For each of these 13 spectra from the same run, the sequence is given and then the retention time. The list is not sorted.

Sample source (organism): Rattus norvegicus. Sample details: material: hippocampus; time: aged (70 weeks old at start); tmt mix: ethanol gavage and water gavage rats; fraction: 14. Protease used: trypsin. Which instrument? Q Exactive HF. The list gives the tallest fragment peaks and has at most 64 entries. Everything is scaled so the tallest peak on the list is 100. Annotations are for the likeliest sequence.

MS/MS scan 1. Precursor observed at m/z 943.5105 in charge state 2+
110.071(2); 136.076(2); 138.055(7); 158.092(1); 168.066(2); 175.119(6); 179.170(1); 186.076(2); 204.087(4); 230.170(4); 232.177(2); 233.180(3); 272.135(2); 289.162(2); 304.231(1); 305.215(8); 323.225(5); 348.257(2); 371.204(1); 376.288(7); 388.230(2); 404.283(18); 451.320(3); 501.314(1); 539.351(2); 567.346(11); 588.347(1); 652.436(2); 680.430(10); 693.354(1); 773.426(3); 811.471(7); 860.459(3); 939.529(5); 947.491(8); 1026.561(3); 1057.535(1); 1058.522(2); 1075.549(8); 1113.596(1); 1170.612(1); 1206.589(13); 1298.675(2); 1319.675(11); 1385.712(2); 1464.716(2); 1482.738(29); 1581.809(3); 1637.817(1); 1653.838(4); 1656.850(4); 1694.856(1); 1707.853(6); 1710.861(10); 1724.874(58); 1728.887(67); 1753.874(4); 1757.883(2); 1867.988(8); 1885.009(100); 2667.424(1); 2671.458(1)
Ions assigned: 175.119 (y(1) +R); 289.162 (y(2) +N); 388.230 (y(3) +V); 501.314 (y(4) +I); 588.347 (y(5) +S); 773.426 (y(7) +GQ); 860.459 (y(8) +S); 947.491 (y(9) +S); 1075.549 (y(10) +Q); 1206.589 (y(11) +M); 1319.675 (y(12) +L); 1482.738 (y(13) +Y); 404.283 (b(1) +[+304.2071]-V); 567.346 (b(2) +Y); 680.430 (b(3) +L); 811.471 (b(4) +M); 939.529 (b(5) +Q); 1026.561 (b(6) +S); 1113.596 (b(7) +S); 1170.612 (b(8) +G); 1298.675 (b(9) +Q); 1385.712 (b(10) +S); 158.092 (y(1)-NH3); 272.135 (y(2)-NH3); 371.204 (y(3)-NH3); 1057.535 (y(10)-H2O); 1058.522 (y(10)-NH3); 1464.716 (y(13)-H2O); 376.288 (a(1)); 539.351 (a(2)); 652.436 (a(3)); 136.076 (imm Y); 305.215 (intact tag)
Peptide call: [+304.2071]-VYLMQSSGQSIVNR
ID confidence: near certain, 99%
Next best: none found
Recorded at 64.4 min

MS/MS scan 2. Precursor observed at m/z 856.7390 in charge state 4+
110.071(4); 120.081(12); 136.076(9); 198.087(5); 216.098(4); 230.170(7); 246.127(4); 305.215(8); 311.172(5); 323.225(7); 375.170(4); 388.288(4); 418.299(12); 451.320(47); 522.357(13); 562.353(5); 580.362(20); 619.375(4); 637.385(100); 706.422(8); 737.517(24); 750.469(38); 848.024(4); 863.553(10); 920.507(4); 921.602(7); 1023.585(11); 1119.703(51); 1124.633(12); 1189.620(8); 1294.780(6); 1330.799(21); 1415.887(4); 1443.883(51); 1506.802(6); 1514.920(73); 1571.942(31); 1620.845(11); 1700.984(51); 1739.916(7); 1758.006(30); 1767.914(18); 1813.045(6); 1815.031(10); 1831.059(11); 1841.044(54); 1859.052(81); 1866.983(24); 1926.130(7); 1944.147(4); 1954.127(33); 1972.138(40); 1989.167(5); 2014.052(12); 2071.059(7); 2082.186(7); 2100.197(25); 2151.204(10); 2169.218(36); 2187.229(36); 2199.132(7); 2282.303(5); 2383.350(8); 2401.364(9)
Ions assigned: 451.320 (y(1) +K[+304.2071]); 580.362 (y(2) +E); 637.385 (y(3) +G); 750.469 (y(4) +I); 863.553 (y(5) +L); 1023.585 (y(6) +C[+57.0215]); 1124.633 (y(7) +T); 737.517 (b(1) +[+304.2071]-K[+304.2071]); 921.602 (b(3) +PS); 1119.703 (b(5) +PT); 1330.799 (b(8) +PGG); 1443.883 (b(9) +L); 1514.920 (b(10) +A); 1571.942 (b(11) +G); 1700.984 (b(12) +E); 1758.006 (b(13) +G); 1859.052 (b(14) +T); 1972.138 (b(15) +L); 2100.197 (b(16) +Q); 2187.229 (b(17) +S); 2401.364 (b(19) +LT); 562.353 (y(2)-H2O); 619.375 (y(3)-H2O); 1841.044 (b(14)-H2O); 1954.127 (b(15)-H2O); 2082.186 (b(16)-H2O); 2169.218 (b(17)-H2O); 2282.303 (b(18)-H2O); 2383.350 (b(19)-H2O); 1415.887 (a(9)); 1831.059 (a(14)); 1944.147 (a(15)); 198.087 (internal QS-H2O); 216.098 (internal QS); 375.170 (internal LTC[+57.0215]); 305.215 (intact tag)
Peptide call: [+304.2071]-K[+304.2071]PSPTPGGLAGEGTLQSLTC[+57.0215]LIGEK[+304.2071]
ID confidence: near certain, 99%
Next best: none found
Recorded at 88.6 min

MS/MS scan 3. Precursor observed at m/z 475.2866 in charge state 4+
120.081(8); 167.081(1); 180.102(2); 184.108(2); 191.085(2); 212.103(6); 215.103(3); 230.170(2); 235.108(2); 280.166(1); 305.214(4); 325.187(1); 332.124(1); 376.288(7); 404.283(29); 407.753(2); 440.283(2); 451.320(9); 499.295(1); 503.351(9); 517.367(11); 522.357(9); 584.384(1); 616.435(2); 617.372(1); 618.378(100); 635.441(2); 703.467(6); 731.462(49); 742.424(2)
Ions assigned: 451.320 (y(1) +K[+304.2071]); 522.357 (y(2) +A); 635.441 (y(3) +I); 404.283 (b(1) +[+304.2071]-V); 517.367 (b(2) +I); 616.435 (b(3) +V); 731.462 (b(4) +D); 376.288 (a(1)); 703.467 (a(4)); 184.108 (internal PN-CO); 212.103 (internal PN); 215.103 (internal VD); 235.108 (internal FS); 325.187 (internal PNI); 120.081 (imm F); 305.214 (intact tag)
Peptide call: [+304.2071]-VIVDFSSPNIAK[+304.2071]
ID confidence: near certain, 99%
Next best: none found
Recorded at 80.9 min

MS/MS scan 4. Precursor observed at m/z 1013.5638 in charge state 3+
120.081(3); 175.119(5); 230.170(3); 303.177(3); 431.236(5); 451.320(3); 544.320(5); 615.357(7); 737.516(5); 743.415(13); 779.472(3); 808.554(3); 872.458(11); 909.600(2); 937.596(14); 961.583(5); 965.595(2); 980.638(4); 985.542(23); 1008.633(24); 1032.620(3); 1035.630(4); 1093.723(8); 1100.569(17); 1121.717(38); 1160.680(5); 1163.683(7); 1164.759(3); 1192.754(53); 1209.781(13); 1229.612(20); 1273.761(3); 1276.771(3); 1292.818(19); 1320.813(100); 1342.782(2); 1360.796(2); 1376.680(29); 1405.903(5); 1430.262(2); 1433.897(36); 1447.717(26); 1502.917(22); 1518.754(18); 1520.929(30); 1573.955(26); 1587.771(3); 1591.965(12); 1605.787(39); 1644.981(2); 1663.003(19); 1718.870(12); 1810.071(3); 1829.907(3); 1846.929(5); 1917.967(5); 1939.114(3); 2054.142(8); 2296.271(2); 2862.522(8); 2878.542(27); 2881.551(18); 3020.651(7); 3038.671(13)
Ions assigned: 175.119 (y(1) +R); 303.177 (y(2) +Q); 431.236 (y(3) +Q); 544.320 (y(4) +L); 615.357 (y(5) +A); 743.415 (y(6) +Q); 872.458 (y(7) +E); 985.542 (y(8) +L); 1100.569 (y(9) +D); 1229.612 (y(10) +E); 1376.680 (y(11) +F); 1447.717 (y(12) +A); 1518.754 (y(13) +A); 1605.787 (y(14) +S); 1718.870 (y(15) +I); 1846.929 (y(16) +Q); 1917.967 (y(17) +A); 737.516 (b(1) +[+304.2071]-K[+304.2071]); 808.554 (b(2) +A); 937.596 (b(3) +E); 1008.633 (b(4) +A); 1121.717 (b(5) +L); 1192.754 (b(6) +A); 1320.813 (b(7) +Q); 1433.897 (b(8) +I); 1520.929 (b(9) +S); 1591.965 (b(10) +A); 1663.003 (b(11) +A); 1810.071 (b(12) +F); 1939.114 (b(13) +E); 2054.142 (b(14) +D); 2296.271 (b(16) +LE); 1587.771 (y(14)-H2O); 1829.907 (y(16)-NH3); 1502.917 (b(9)-H2O); 1573.955 (b(10)-H2O); 1644.981 (b(11)-H2O); 909.600 (a(3)); 980.638 (a(4)); 1093.723 (a(5)); 1164.759 (a(6)); 1292.818 (a(7)); 1405.903 (a(8)); 3038.671 (prec); 120.081 (imm F)
Peptide call: [+304.2071]-K[+304.2071]AEALAQISAAFEDLEQALQQR
ID confidence: near certain, 99%
Next best: none found
Recorded at 104.5 min

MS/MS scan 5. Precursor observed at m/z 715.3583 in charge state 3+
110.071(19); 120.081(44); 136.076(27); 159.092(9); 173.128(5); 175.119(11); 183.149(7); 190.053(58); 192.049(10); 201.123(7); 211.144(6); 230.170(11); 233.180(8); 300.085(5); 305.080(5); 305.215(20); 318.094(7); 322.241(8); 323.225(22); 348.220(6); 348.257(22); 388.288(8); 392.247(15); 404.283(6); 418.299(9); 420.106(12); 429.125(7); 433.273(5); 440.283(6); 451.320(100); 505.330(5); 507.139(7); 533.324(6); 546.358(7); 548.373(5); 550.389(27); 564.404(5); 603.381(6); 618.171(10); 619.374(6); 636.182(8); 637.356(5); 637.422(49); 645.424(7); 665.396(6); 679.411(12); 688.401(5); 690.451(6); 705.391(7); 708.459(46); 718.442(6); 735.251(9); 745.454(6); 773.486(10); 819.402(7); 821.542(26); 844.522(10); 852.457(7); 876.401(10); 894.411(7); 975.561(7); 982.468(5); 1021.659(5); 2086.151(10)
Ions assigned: 451.320 (y(1) +K[+304.2071]); 550.389 (y(2) +V); 637.422 (y(3) +S); 708.459 (y(4) +A); 821.542 (y(5) +L); 1021.659 (y(7) +SI); 190.053 (b(1) +[+42.0106]-M[+15.9949]); 305.080 (b(2) +D); 420.106 (b(3) +D); 507.139 (b(4) +S); 636.182 (b(5) +E); 735.251 (b(6) +V); 690.451 (y(4)-H2O); 618.171 (b(5)-H2O); 173.128 (internal SI-CO); 201.123 (internal SI); 300.085 (internal DDS-H2O); 318.094 (internal DDS); 305.215 (intact tag)
Peptide call: [+42.0106]-M[+15.9949]DDSEVESTASILASVK[+304.2071]
ID confidence: near certain, 99%
Next best: none found
Recorded at 95.3 min

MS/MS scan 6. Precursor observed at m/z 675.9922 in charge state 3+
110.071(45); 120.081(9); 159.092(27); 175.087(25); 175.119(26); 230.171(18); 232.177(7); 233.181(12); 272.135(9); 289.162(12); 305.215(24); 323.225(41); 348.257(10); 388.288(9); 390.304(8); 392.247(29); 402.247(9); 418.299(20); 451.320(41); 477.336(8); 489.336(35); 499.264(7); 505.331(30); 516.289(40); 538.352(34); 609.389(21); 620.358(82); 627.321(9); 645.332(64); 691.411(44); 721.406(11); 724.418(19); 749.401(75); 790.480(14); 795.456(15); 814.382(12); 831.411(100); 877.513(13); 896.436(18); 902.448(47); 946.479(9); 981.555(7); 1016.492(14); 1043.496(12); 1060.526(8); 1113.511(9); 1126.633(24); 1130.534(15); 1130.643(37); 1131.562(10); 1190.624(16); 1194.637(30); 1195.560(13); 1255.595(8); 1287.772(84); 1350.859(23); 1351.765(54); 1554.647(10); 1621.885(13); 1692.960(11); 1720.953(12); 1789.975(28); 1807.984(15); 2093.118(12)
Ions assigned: 175.119 (y(1) +R); 289.162 (y(2) +N); 402.247 (y(3) +L); 516.289 (y(4) +N); 645.332 (y(5) +E); 831.411 (y(6) +W); 902.448 (y(7) +A); 1016.492 (y(8) +N); 1130.534 (y(9) +N); 392.247 (b(1) +[+304.2071]-S); 505.331 (b(2) +I); 620.358 (b(3) +D); 749.401 (b(4) +E); 896.436 (b(5) +M[+15.9949]); 1195.560 (b(8) +NNA); 272.135 (y(2)-NH3); 499.264 (y(4)-NH3); 627.321 (y(5)-H2O); 814.382 (y(6)-NH3); 1113.511 (y(9)-NH3); 946.479 (b(6)-CH4SO); 1060.526 (b(7)-CH4SO); 1131.562 (b(8)-CH4SO); 477.336 (a(2)); 721.406 (a(4)); 159.092 (imm W); 305.215 (intact tag)
Peptide call: [+304.2071]-SIDEM[+15.9949]NNAWENLNR
ID confidence: near certain, 99%
Next best: none found
Recorded at 57.2 min

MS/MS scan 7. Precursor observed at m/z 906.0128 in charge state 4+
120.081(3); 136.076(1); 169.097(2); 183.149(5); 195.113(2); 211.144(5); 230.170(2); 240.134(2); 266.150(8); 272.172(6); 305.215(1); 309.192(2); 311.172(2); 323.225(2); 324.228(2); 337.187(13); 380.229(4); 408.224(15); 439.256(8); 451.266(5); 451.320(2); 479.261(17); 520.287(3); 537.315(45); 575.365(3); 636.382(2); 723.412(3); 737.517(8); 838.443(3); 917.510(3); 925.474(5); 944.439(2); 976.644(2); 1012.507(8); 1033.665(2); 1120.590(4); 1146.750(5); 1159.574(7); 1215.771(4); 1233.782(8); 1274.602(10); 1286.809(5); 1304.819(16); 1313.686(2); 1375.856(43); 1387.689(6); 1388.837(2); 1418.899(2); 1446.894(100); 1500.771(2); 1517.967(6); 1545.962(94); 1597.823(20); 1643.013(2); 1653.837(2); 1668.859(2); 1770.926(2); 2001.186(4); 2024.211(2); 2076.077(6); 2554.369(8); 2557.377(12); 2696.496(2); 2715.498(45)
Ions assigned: 272.172 (y(2) +PR); 537.315 (y(5) +PPA); 636.382 (y(6) +V); 723.412 (y(7) +S); 838.443 (y(8) +D); 925.474 (y(9) +S); 1012.507 (y(10) +S); 1159.574 (y(11) +F); 1274.602 (y(12) +D); 1387.689 (y(13) +L); 1500.771 (y(14) +L); 1597.823 (y(15) +P); 1668.859 (y(16) +A); 2076.077 (y(21)); 737.517 (b(1) +[+304.2071]-K[+304.2071]); 976.644 (b(4) +PAA); 1033.665 (b(5) +G); 1146.750 (b(6) +L); 1233.782 (b(7) +S); 1304.819 (b(8) +A); 1375.856 (b(9) +A); 1446.894 (b(10) +A); 1545.962 (b(11) +V); 1643.013 (b(12) +P); 2024.211 (b(17)); 520.287 (y(5)-NH3); 1215.771 (b(7)-H2O); 1286.809 (b(8)-H2O); 1418.899 (a(10)); 1517.967 (a(11)); 169.097 (internal PA); 183.149 (internal PL-CO); 195.113 (internal PP); 211.144 (internal PL); 240.134 (internal PAA); 266.150 (internal PPA); 311.172 (internal PAAA); 324.228 (internal PLL); 337.187 (internal PPAA); 408.224 (internal PPAAA); 439.256 (internal PLLD); 479.261 (internal PPAAAA); 120.081 (imm F); 305.215 (intact tag)
Peptide call: [+304.2071]-K[+304.2071]PAAGLSAAAVPPAAAAPLLDFSSDSVPPAPR
ID confidence: near certain, 99%
Next best: none found
Recorded at 88.5 min

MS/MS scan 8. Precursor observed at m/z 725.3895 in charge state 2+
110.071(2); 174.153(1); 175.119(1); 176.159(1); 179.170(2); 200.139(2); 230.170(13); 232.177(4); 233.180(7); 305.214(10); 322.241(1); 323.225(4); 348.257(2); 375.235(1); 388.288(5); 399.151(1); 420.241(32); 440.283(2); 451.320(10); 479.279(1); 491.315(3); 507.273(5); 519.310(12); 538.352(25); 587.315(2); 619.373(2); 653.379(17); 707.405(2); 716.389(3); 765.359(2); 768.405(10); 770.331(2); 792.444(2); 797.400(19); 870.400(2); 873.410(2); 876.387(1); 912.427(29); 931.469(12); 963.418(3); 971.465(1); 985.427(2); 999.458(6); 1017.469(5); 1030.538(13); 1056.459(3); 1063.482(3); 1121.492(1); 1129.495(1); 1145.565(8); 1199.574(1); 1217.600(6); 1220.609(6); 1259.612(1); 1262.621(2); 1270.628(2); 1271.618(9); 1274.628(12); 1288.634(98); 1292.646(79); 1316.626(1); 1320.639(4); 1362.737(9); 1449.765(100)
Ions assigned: 451.320 (y(1) +K[+304.2071]); 538.352 (y(2) +S); 653.379 (y(3) +D); 768.405 (y(4) +D); 931.469 (y(5) +Y); 1030.538 (y(6) +V); 420.241 (b(1) +[+304.2071]-D); 519.310 (b(2) +V); 797.400 (b(4) +YD); 912.427 (b(5) +D); 999.458 (b(6) +S); 491.315 (a(2)); 971.465 (a(6)); 716.389 (prec-H2O^2+); 1449.765 (prec); 305.214 (intact tag)
Peptide call: [+304.2071]-DVYDDSK[+304.2071]
ID confidence: near certain, 99%
Next best: none found
Recorded at 39.1 min

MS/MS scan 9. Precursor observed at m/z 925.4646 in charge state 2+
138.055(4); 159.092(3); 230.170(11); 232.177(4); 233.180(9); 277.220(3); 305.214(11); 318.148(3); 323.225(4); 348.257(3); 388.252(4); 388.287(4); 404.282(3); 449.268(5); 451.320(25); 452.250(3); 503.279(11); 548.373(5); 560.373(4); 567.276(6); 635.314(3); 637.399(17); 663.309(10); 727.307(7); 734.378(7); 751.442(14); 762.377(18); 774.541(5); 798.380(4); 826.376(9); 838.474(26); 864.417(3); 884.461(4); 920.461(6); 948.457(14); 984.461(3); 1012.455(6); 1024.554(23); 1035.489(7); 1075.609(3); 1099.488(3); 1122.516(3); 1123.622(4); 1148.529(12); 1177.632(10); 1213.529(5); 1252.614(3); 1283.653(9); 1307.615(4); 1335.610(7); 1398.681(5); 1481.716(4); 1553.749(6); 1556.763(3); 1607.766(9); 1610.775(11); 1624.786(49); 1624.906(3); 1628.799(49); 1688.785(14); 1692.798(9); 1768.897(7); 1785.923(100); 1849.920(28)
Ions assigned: 451.320 (y(1) +K[+304.2071]); 637.399 (y(2) +W); 751.442 (y(3) +N); 838.474 (y(4) +S); 1024.554 (y(5) +W); 1123.622 (y(6) +V); 1283.653 (y(7) +C[+57.0215]); 1398.681 (y(8) +D); 452.250 (b(1) +[+304.2071]-M[+15.9949]); 567.276 (b(2) +D); 727.307 (b(3) +C[+57.0215]); 826.376 (b(4) +V); 1012.455 (b(5) +W); 1099.488 (b(6) +S); 1213.529 (b(7) +N); 503.279 (b(2)-CH4SO); 663.309 (b(3)-CH4SO); 762.377 (b(4)-CH4SO); 948.457 (b(5)-CH4SO); 1035.489 (b(6)-CH4SO); 1335.610 (b(8)-CH4SO); 798.380 (a(4)); 984.461 (a(5)); 1849.920 (prec); 159.092 (imm W); 305.214 (intact tag)
Peptide call: [+304.2071]-M[+15.9949]DC[+57.0215]VWSNWK[+304.2071]
ID confidence: near certain, 99%
Next best: none found
Recorded at 68.6 min

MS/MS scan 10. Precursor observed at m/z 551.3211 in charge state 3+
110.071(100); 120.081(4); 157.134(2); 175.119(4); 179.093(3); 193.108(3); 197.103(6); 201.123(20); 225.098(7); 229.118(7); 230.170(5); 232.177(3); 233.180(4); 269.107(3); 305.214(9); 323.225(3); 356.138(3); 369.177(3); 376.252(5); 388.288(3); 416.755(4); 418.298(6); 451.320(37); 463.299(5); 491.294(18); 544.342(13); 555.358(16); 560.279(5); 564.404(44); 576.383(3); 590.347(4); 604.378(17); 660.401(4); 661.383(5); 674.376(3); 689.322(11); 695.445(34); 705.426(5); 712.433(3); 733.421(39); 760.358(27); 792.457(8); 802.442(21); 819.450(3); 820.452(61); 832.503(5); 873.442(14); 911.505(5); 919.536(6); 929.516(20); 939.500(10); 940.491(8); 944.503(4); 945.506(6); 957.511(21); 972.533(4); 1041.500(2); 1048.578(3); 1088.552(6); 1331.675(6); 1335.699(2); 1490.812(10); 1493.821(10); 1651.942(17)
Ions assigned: 451.320 (y(1) +K[+304.2071]); 564.404 (y(2) +L); 695.445 (y(3) +M); 832.503 (y(4) +H); 416.755 (y(4)^2+); 919.536 (y(5) +S); 1048.578 (y(6) +E); 491.294 (b(1) +[+304.2071]-W); 604.378 (b(2) +L); 733.421 (b(3) +E); 820.452 (b(4) +S); 957.511 (b(5) +H); 1088.552 (b(6) +M); 802.442 (b(4)-H2O); 939.500 (b(5)-H2O); 463.299 (a(1)); 576.383 (a(2)); 705.426 (a(3)); 792.457 (a(4)); 929.516 (a(5)); 1651.942 (prec); 197.103 (internal SH-CO); 225.098 (internal SH); 269.107 (internal HM); 356.138 (internal SHM); 110.071 (imm H); 305.214 (intact tag)
Peptide call: [+304.2071]-WLESHMLK[+304.2071]
ID confidence: near certain, 99%
Next best: none found
Recorded at 63.0 min

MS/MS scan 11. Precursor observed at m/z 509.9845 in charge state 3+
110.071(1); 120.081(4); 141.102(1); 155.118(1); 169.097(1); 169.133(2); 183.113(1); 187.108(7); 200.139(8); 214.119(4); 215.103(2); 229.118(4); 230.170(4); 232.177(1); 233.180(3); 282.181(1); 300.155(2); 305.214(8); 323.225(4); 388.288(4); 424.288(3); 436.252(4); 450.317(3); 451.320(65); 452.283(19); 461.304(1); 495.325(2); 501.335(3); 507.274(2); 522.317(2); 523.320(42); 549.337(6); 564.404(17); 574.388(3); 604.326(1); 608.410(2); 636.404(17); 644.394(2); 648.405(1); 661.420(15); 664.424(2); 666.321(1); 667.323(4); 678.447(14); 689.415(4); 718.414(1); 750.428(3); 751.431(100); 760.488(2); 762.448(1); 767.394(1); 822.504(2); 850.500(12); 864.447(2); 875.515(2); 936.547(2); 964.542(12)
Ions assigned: 451.320 (y(1) +K[+304.2071]); 564.404 (y(2) +I); 678.447 (y(3) +N); 452.283 (b(1) +[+304.2071]-F); 523.320 (b(2) +A); 636.404 (b(3) +L); 751.431 (b(4) +D); 850.500 (b(5) +V); 964.542 (b(6) +N); 661.420 (y(3)-NH3); 760.488 (y(4)-NH3); 875.515 (y(5)-NH3); 424.288 (a(1)); 495.325 (a(2)); 608.410 (a(3)); 822.504 (a(5)); 936.547 (a(6)); 187.108 (internal DV-CO); 214.119 (internal VN); 215.103 (internal DV); 229.118 (internal LD); 300.155 (internal ALD); 120.081 (imm F); 305.214 (intact tag)
Peptide call: [+304.2071]-FALDVNIK[+304.2071]
ID confidence: near certain, 99%
Next best: none found
Recorded at 80.8 min

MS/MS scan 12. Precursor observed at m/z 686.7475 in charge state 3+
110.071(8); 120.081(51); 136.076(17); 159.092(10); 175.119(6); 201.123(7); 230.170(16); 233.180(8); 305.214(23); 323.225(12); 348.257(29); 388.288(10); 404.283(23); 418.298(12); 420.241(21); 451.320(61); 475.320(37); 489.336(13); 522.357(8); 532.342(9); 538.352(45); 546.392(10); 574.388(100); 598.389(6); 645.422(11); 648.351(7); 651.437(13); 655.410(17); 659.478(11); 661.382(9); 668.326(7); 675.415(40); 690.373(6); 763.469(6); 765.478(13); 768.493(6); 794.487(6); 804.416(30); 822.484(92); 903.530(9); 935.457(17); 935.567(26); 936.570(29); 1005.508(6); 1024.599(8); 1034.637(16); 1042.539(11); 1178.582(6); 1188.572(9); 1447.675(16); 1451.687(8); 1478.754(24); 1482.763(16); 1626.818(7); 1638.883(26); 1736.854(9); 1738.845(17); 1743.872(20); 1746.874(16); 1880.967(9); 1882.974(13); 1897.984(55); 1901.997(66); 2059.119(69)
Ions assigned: 451.320 (y(1) +K[+304.2071]); 538.352 (y(2) +S); 651.437 (y(3) +L); 765.478 (y(4) +N); 1024.599 (y(7) +TSA); 418.298 (b(1) +[+304.2071]-L); 489.336 (b(2) +A); 675.415 (b(3) +W); 822.484 (b(4) +F); 935.567 (b(5) +L); 1034.637 (b(6) +V); 794.487 (a(4)); 120.081 (imm F); 159.092 (imm W); 305.214 (intact tag); 936.570 (b(5) isotope)
Peptide call: [+304.2071]-LAWFLVTSANLSK[+304.2071]
ID confidence: near certain, 99%
Next best: none found
Recorded at 100.7 min

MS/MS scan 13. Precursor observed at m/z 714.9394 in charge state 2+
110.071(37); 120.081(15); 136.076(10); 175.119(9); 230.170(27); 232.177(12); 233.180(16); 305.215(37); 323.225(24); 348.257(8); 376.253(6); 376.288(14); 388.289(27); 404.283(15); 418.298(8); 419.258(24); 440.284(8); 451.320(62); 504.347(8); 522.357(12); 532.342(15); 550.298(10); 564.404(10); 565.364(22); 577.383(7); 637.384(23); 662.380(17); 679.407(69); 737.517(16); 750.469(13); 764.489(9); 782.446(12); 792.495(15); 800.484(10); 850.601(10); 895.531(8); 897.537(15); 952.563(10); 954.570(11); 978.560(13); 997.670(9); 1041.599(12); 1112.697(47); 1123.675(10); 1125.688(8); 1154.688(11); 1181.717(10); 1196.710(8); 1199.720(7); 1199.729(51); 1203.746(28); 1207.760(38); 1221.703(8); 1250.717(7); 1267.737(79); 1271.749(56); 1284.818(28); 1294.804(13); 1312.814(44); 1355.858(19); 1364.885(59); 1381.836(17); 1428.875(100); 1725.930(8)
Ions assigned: 451.320 (y(1) +K[+304.2071]); 637.384 (y(3) +GE); 750.469 (y(4) +L); 897.537 (y(5) +F); 419.258 (b(1) +[+304.2071]-N); 532.342 (b(2) +I); 679.407 (b(3) +F); 792.495 (b(4) +L); 978.560 (b(6) +GE); 662.380 (b(3)-NH3); 504.347 (a(2)); 1428.875 (prec); 120.081 (imm F); 305.215 (intact tag)
Peptide call: [+304.2071]-NIFLGEK[+304.2071]
ID confidence: near certain, 98%
Next best: none found
Recorded at 67.5 min